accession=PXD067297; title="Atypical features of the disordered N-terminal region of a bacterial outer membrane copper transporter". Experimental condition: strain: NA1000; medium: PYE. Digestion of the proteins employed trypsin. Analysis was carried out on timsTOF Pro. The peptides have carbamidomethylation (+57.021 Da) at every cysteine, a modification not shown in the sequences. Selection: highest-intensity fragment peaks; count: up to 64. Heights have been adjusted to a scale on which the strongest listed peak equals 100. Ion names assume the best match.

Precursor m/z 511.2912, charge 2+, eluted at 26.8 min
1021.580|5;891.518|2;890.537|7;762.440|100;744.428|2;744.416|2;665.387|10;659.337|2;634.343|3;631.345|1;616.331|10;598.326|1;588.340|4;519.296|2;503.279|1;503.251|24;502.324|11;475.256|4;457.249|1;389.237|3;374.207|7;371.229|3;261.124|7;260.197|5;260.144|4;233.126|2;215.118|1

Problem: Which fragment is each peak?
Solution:
mz,ion
260.197,y2 +LK
389.237,y3 +E
502.324,y4 +I
665.387,y5 +Y
762.440,y6 +P
890.537,y7 +K
260.144,b2 +MK
371.229,y3-H2O
744.428,y6-H2O
1021.580,prec
233.126,internal PY-CO
261.124,internal PY
374.207,internal PYI
503.251,internal PYIE
616.331,internal PYIEL

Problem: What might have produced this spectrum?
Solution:
  MKPYIELK	99%

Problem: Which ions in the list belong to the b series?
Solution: b2.